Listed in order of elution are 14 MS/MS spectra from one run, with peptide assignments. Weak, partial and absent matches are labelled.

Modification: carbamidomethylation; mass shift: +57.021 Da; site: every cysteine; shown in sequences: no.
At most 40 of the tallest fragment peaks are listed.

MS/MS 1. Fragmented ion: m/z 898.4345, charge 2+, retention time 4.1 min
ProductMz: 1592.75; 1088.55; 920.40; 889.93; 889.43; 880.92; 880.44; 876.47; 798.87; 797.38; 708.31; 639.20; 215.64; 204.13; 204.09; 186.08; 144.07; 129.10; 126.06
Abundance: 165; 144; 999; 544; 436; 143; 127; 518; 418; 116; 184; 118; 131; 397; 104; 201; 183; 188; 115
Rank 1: AKATTSTSKPDSNSTDGK (confidence 60%)
Peak identities: 129.10 y1-H2O+ | 204.13 y2+ | 708.31 y7+ | 798.87 y16++ | 876.47 b9+ | 889.43 p-H2O++ | 889.93 p-NH3++ | 920.40 y9+ | 1088.55 b11+ | 1592.75 b16+

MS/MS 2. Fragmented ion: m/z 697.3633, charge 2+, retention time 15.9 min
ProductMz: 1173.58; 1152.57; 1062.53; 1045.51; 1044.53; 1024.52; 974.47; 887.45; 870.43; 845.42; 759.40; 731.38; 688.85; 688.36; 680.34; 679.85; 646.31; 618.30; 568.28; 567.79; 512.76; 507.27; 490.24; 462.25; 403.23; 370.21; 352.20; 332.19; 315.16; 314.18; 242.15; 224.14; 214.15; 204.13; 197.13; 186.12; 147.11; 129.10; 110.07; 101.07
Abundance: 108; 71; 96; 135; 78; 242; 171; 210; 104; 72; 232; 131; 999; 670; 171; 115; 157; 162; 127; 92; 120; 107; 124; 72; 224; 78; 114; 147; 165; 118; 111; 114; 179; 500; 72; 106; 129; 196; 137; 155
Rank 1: QLQHQLNEAQGK (confidence 99%)
Elemental formula: C58H96N20O20; Monoisotopic mass: 1392.7110 Da; Error: +0.8 ppm; Backbone bonds with an ion: 9 of 11; Residues the ladder does not order: Q1-L2, N7-E8
Peak identities: 101.07 a1+ | 110.07 Imm-H | 129.10 y1-H2O+ | 147.11 y1+ | 186.12 y2-H2O+ | 204.13 y2+ | 214.15 a2+ | 224.14 b2-H2O+ | 242.15 b2+ | 314.18 y3-H2O+ | 315.16 y3-NH3+ | 332.19 y3+ | 352.20 b3-H2O+ | 370.21 b3+ | 403.23 y4+ | 490.24 b4-NH3+ | 507.27 b4+ | 512.76 y9++ | 567.79 y10-H2O++ | 568.28 y10-NH3++ | 618.30 b5-NH3+ | 646.31 y6+ | 688.36 p-H2O++ | 688.85 p-NH3++ | 731.38 b6-NH3+ | 759.40 y7+ | 845.42 b7-NH3+ | 870.43 y8-NH3+ | 887.45 y8+ | 974.47 b8-NH3+ | 1024.52 y9+ | 1044.53 b9-H2O+ | 1045.51 b9-NH3+ | 1062.53 b9+ | 1152.57 y10+

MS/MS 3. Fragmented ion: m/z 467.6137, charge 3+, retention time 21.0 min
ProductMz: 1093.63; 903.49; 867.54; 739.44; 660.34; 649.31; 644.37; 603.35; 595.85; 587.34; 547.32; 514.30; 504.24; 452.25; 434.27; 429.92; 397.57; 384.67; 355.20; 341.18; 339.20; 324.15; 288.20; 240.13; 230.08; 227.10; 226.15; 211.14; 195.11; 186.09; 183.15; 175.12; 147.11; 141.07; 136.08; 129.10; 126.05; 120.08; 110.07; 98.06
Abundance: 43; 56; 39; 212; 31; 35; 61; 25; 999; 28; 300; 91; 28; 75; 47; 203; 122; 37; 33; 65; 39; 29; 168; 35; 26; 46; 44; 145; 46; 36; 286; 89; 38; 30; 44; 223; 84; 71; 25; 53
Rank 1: LPPPEKPKPELR (confidence 99%)
Elemental formula: C65H109N17O17; Monoisotopic mass: 1399.8187 Da; Error: +0.4 ppm; Backbone bonds with an ion: 8 of 11; Residues the ladder does not order: P4-E5, P7-K8, P9-E10
Peak identities: 175.12 y1+ | 183.15 a2+ | 195.11 internal PP | 211.14 b2+ | 226.15 internal KP | 227.10 internal PE | 288.20 y2+ | 324.15 internal PPE | 355.20 internal PEK | 397.57 y10+++ | 429.92 y11+++ | 434.27 y7++ | 452.25 internal PPEK | 514.30 y4+ | 547.32 y9++ | 587.34 y10-NH3++ | 595.85 y10++ | 644.37 y11++ | 739.44 y6+ | 867.54 y7+ | 1093.63 y9+

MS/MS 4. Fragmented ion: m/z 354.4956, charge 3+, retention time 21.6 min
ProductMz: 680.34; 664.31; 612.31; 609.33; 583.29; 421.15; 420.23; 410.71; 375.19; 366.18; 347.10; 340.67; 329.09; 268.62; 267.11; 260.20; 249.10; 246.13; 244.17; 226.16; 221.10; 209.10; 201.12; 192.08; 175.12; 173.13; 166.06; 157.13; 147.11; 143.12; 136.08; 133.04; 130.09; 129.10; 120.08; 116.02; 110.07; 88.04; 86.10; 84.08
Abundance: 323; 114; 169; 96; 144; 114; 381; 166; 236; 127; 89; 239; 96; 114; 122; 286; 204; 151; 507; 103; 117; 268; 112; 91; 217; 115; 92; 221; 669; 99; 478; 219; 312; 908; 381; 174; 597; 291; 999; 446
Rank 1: DEHPYCIK (confidence 99%)
Elemental formula: C46H68N12O15S; Monoisotopic mass: 1060.4648 Da; Error: +0.2 ppm; Backbone bonds with an ion: 5 of 7; Residues the ladder does not order: D1-H3
Peak identities: 84.08 Imm-K-NH3 | 86.10 Imm-L/I | 88.04 a1+ | 110.07 Imm-H | 129.10 y1-H2O+ | 130.09 y1-NH3+ | 133.04 Imm-C(cam) | 136.08 Imm-Y | 147.11 y1+ | 249.10 internal EH-H2O | 260.20 y2+ | 267.11 internal EH | 340.67 y5++ | 420.23 y3+ | 421.15 internal PYC | 583.29 y4+ | 680.34 y5+

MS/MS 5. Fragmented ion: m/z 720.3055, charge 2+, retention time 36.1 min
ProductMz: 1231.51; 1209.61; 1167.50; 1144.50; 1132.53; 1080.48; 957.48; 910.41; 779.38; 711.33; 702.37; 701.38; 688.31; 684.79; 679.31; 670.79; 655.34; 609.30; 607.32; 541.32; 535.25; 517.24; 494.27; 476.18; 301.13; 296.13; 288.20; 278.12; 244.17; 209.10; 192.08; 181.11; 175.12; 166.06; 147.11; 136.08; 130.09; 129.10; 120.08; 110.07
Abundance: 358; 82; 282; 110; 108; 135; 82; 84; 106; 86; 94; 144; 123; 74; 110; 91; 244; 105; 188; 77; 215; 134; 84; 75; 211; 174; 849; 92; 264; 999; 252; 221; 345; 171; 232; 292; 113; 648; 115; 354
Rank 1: AHSSM[+15.9949]MGDGFDIR (confidence 95%)
Elemental formula: C58H90N18O21S2; Monoisotopic mass: 1438.5969 Da; Error: -0.3 ppm; Backbone bonds with an ion: 8 of 12; Residues the ladder does not order: S4-M5, G7-D8, G9-D11
Peak identities: 110.07 Imm-H | 120.08 Imm-F | 175.12 y1+ | 181.11 a2+ | 209.10 b2+ | 278.12 b3-H2O+ | 288.20 y2+ | 296.13 b3+ | 607.32 y5+ | 684.79 y12++ | 688.31 p-CH4SO++ | 779.38 y7+ | 910.41 y8+ | 1080.48 y10-CH4SO+ | 1167.50 y11-CH4SO+ | 1231.51 y11+

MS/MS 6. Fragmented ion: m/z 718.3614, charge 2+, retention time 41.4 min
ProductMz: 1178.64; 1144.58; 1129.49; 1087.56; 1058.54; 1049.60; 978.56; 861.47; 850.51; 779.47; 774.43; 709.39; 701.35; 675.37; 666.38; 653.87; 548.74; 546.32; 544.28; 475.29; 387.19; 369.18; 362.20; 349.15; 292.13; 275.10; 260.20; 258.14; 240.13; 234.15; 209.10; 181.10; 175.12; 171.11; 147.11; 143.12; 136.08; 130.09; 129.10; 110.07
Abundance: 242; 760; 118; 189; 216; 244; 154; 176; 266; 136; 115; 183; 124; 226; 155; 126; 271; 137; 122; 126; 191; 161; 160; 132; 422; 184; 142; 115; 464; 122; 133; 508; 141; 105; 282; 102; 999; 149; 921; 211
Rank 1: YQGPESVEALQSK (confidence 90%)
Elemental formula: C62H98N16O23; Monoisotopic mass: 1434.6991 Da; Error: +6.4 ppm; Backbone bonds with an ion: 10 of 12; Residues the ladder does not order: Y1-Q2, P4-E5
Peak identities: 129.10 y1-H2O+ | 130.09 y1-NH3+ | 136.08 Imm-Y | 147.11 y1+ | 234.15 y2+ | 275.10 b2-NH3+ | 292.13 b2+ | 349.15 b3+ | 362.20 y3+ | 475.29 y4+ | 544.28 y10++ | 546.32 y5+ | 675.37 y6+ | 774.43 y7+ | 861.47 y8+ | 1087.56 y10+ | 1144.58 y11+
Apparently also in the isolation window: EKEAQALYTAALK (2+), giving 258.14 b2+ | 260.20 y2+ | 387.19 b3+ | 666.38 y6+ | 779.47 y7+ | 850.51 y8+ | 978.56 y9+ | 1049.60 y10+ | 1178.64 y11+

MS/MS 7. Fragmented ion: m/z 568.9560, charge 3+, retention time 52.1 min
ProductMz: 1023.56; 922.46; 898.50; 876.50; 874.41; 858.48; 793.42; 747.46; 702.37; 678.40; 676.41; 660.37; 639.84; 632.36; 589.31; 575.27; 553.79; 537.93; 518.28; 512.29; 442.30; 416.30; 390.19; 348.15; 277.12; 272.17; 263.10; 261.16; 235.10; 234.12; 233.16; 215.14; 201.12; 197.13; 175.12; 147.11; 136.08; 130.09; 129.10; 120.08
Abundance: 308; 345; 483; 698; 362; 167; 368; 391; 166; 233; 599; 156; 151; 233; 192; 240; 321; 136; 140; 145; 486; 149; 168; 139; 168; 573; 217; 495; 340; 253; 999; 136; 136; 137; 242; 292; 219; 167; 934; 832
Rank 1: NPTNTAALEDFDRIK (confidence 99%)
Elemental formula: C73H117N21O26; Monoisotopic mass: 1703.8479 Da; Error: -1.0 ppm; Backbone bonds with an ion: 9 of 14; Residues the ladder does not order: N1-N4, F11-D12, R13-I14
Peak identities: 120.08 Imm-F | 129.10 y1-H2O+ | 130.09 y1-NH3+ | 147.11 y1+ | 416.30 y3+ | 518.28 y8++ | 553.79 y9++ | 589.31 y10++ | 639.84 y11++ | 660.37 y5-H2O+ | 678.40 y5+ | 793.42 y6+ | 922.46 y7+

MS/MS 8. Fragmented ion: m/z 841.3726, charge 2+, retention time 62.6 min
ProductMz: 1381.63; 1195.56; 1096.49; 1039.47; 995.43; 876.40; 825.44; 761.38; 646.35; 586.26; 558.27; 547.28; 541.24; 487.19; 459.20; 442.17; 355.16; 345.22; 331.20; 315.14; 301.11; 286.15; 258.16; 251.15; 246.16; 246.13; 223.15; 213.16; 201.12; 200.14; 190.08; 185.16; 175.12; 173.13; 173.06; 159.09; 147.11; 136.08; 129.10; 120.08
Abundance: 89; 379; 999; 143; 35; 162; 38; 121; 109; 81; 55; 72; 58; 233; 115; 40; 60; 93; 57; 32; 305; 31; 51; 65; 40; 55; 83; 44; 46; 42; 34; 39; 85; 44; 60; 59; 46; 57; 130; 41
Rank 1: GDQWVGYDDVSDVAR (confidence 99%)
Elemental formula: C72H104N20O27; Monoisotopic mass: 1680.7380 Da; Error: -4.4 ppm; Backbone bonds with an ion: 12 of 14; Residues the ladder does not order: G1-D2, S11-D12
Peak identities: 136.08 Imm-Y | 159.09 Imm-W | 173.06 b2+ | 175.12 y1+ | 246.16 y2+ | 258.16 internal WV-CO | 286.15 internal WV | 301.11 b3+ | 315.14 internal QW | 345.22 y3+ | 459.20 a4+ | 487.19 b4+ | 547.28 y5+ | 558.27 a5+ | 586.26 b5+ | 646.35 y6+ | 761.38 y7+ | 876.40 y8+ | 1039.47 y9+ | 1096.49 y10+ | 1195.56 y11+ | 1381.63 y12+

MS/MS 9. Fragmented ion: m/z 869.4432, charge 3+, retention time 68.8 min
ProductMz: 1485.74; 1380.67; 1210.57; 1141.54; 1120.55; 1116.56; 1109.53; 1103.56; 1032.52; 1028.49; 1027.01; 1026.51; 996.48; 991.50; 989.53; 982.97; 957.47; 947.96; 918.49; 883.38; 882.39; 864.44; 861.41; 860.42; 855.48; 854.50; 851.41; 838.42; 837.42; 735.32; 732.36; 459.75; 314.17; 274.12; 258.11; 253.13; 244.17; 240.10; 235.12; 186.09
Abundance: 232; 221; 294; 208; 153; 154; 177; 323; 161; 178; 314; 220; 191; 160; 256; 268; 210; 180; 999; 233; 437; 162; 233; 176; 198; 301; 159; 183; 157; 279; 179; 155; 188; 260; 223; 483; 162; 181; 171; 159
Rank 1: VVDASIM[+15.9949]PTITSGNTNAPTLM[+15.9949]IAEK (confidence 60%)
Peak identities: 314.17 b3+ | 459.75 y8++ | 732.36 b7+ | 918.49 y8+ | 989.53 y9+

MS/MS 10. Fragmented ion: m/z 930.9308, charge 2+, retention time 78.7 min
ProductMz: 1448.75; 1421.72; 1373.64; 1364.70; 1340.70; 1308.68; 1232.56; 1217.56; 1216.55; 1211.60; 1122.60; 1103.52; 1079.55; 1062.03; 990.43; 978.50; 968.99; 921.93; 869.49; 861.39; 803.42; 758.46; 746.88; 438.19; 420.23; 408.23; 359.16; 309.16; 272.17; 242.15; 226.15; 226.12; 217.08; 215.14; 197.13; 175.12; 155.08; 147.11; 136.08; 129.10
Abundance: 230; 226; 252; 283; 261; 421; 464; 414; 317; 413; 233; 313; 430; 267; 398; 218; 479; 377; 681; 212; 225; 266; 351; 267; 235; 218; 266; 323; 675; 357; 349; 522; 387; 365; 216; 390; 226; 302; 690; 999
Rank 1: QLCNIEIESFGYTMR (confidence 90%)
Elemental formula: C80H125N21O26S2; Monoisotopic mass: 1859.8546 Da; Error: -4.1 ppm; Backbone bonds with an ion: 5 of 14; Residues the ladder does not order: Q1-L2, C3-I5, I7-E8, S9-M14
Peak identities: 136.08 Imm-Y | 175.12 y1+ | 242.15 b2+ | 861.39 y7+ | 921.93 p-H2O++ | 1103.52 y9+ | 1217.56 b10-NH3+ | 1232.56 y10+

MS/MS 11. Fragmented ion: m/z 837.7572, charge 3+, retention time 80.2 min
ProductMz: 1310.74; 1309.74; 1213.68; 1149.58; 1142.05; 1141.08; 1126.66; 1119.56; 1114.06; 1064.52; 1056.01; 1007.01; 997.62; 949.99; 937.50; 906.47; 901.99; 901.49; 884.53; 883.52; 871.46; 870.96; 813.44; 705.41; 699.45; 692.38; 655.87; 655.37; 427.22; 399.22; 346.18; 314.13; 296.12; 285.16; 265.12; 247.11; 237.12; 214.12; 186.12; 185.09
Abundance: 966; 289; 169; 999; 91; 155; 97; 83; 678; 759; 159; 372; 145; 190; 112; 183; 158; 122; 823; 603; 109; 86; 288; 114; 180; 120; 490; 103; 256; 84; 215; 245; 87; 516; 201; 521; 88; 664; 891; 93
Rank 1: NVAVDNSADLEHFREDLLNIAR (confidence 90%)
Elemental formula: C107H171N33O37; Monoisotopic mass: 2510.2514 Da; Error: -0.6 ppm; Backbone bonds with an ion: 10 of 21; Residues the ladder does not order: N1-V2, L10-E11, H12-D16, L17-R22
Peak identities: 186.12 a2+ | 214.12 b2+ | 285.16 b3+ | 399.22 y7-NH3++ | 692.38 y11++ | 699.45 y6+ | 813.44 y13++ | 870.96 y14++ | 871.46 y14++ isotope | 906.47 y15++ | 949.99 y16++ | 1007.01 y17++ | 1056.01 y18-NH3++ | 1064.52 y18++ | 1114.06 y19++ | 1149.58 y20++

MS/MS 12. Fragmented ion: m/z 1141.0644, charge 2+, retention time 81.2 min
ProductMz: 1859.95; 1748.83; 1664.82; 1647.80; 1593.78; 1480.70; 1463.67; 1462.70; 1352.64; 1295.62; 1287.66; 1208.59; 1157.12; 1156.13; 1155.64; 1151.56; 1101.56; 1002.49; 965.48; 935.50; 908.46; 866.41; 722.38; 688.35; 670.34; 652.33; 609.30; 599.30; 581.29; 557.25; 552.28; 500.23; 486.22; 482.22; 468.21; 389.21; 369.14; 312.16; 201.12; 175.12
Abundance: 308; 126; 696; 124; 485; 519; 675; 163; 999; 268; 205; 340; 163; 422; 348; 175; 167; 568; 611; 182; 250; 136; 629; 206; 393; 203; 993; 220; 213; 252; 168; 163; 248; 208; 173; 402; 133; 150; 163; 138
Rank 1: LSESTVAIQGSGWGWLGYNQK (confidence 99%)
Elemental formula: C103H153N27O32; Monoisotopic mass: 2280.1175 Da; Error: -1.4 ppm; Backbone bonds with an ion: 14 of 20; Residues the ladder does not order: L1-S2, E3-V6, N19-K21
Peak identities: 201.12 b2+ | 312.16 b3-H2O+ | 389.21 y3+ | 500.23 b5-H2O+ | 552.28 y4+ | 599.30 b6-H2O+ | 609.30 y5+ | 670.34 b7-H2O+ | 688.35 b7+ | 722.38 y6+ | 908.46 y7+ | 965.48 y8+ | 1151.56 y9+ | 1208.59 y10+ | 1295.62 y11+ | 1352.64 y12+ | 1463.67 y13-NH3+ | 1480.70 y13+ | 1593.78 y14+ | 1647.80 y15-NH3+ | 1664.82 y15+

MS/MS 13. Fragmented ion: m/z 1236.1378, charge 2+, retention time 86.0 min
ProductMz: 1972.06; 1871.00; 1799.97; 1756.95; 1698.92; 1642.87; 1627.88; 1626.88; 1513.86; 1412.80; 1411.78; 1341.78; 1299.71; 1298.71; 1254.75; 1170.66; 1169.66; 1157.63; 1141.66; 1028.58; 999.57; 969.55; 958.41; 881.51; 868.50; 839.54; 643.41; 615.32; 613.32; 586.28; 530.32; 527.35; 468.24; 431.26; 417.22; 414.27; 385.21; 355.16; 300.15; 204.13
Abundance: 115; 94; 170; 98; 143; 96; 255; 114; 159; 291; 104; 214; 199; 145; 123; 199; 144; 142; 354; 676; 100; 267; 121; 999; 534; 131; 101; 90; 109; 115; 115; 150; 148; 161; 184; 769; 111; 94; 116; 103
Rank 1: DIATNAENETASIIFPEQLPLGK (confidence 99%)
Elemental formula: C109H175N27O38; Monoisotopic mass: 2470.2591 Da; Error: +0.8 ppm; Backbone bonds with an ion: 13 of 22; Residues the ladder does not order: D1-A3, T4-A6, N8-E9, P16-Q18, P20-L21, G22-K23
Peak identities: 204.13 y2+ | 300.15 b3+ | 355.16 internal PEQ | 414.27 y4+ | 468.24 internal PEQL | 527.35 y5+ | 586.28 b6+ | 881.51 y8+ | 958.41 b9+ | 1028.58 y9+ | 1141.66 y10+ | 1254.75 y11+ | 1341.78 y12+ | 1412.80 y13+ | 1513.86 y14+ | 1756.95 y16+
Apparently also in the isolation window: LAEALTATASQLESLTPQLINAGR (2+), giving 385.21 b4+ | 417.22 y4+ | 868.50 y8+ | 969.55 y9+ | 1169.66 y11+ | 1298.71 y12+ | 1411.78 y13+ | 1626.88 y15+

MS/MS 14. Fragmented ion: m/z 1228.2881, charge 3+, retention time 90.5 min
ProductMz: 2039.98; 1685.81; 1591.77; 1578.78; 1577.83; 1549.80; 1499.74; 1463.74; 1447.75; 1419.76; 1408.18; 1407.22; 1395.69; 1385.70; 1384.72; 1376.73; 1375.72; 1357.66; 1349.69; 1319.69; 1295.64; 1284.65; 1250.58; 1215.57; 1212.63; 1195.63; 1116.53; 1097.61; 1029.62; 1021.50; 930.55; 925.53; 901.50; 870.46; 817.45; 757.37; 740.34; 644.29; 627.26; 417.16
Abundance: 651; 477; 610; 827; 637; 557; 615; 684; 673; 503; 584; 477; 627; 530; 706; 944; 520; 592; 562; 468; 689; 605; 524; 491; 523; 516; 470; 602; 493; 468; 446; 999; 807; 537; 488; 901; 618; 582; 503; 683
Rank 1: TDEALNILVTLANQFGPEAWDATDTAPFHAIVNK (confidence 90%)
Elemental formula: C166H252N42O53; Monoisotopic mass: 3681.8315 Da; Error: +3.0 ppm; Backbone bonds with an ion: 13 of 33; Residues the ladder does not order: T1-A4, L5-N6, T10-L11, A12-F15, G16-A19, A22-T23, T25-A26, P27-K34
Peak identities: 417.16 b4+ | 627.26 b6-NH3+ | 644.29 b6+ | 740.34 b7-NH3+ | 757.37 b7+ | 870.46 b8+ | 925.53 y8+ | 1097.61 y10+ | 1195.63 y11-NH3+ | 1212.63 y11+ | 1250.58 y23++ | 1357.66 y25++ | 1384.72 y13+ | 1407.22 y26++ | 1463.74 y27++ | 1499.74 y14+ | 1685.81 y15+ | 2039.98 y19+

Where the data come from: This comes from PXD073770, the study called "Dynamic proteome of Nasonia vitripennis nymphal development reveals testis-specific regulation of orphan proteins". In terms of species, the sample is from Nasonia vitripennis. Protein digestion was performed with trypsin. The experiment used Q Exactive HF as its mass spectrometer.